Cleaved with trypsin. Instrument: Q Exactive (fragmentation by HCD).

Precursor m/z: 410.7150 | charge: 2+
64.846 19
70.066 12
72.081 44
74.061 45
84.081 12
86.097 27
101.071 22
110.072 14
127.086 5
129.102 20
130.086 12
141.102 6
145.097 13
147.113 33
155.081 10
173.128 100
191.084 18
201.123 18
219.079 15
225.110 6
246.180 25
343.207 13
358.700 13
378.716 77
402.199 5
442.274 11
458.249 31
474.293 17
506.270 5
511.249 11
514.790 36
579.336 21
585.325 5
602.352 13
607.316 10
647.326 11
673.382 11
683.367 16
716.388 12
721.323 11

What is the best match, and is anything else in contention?
M(+15.99)AQVEVK
Reliability: very strong, 99%

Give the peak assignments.
imm(V) at 72.08, imm(K-NH3) at 84.08, imm(Q) at 101.07, y1-H2O at 129.10, y1-NH3 at 130.09, y1 at 147.11, b2-CH4SO at 155.08, a2 at 191.08, b2 at 219.08, y2 at 246.18, p-CH4SO++ at 378.72, p-NH3++ at 402.20, y4 at 474.29, b5-CH4SO at 511.25, y5-NH3 at 585.33, y5 at 602.35, y6 at 673.38

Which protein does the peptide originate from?
Laminin subunit beta-1 (Lamb1, P02469), residues 1264 to 1270.

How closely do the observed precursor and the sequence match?
Against the calculated m/z of 410.7153, the error is -0.7 ppm.

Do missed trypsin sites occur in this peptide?
No missed sites.

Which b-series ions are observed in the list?
b2.